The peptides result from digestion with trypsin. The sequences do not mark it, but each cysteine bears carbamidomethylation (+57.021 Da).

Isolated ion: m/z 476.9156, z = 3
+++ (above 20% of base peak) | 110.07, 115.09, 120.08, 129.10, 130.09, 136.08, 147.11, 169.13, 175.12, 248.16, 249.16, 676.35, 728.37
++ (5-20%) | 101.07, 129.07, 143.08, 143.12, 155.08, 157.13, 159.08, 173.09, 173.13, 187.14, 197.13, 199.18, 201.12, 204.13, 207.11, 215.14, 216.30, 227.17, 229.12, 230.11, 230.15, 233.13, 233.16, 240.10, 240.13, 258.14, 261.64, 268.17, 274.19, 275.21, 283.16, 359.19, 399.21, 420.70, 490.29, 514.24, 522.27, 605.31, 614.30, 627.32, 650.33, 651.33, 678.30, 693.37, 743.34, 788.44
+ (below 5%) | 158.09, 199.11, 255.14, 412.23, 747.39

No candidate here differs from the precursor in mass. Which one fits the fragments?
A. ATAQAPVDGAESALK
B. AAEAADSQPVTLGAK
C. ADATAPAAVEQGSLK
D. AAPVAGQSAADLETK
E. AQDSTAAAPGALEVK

AAPVAGQSAADLETK, labeled D. Ion matches (b and y): 2 for A, 2 for B, 1 for C, 8 for D and 1 for E.

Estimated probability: 0.99
Matched peaks: 129.10: y1-H2O+ | 147.11: y1+ | 248.16: y2+ | 676.35: y6+ | 130.09: y1-NH3+ | 115.09: a2+ | 605.31: y5+ | 490.29: y4+ | 268.17: int. APV | 143.08: b2+ | 101.07: imm Q | 230.15: y2-H2O+ | 359.19: y3-H2O+ | 230.11: int. SAA | 240.13: b3+ | 747.39: y7+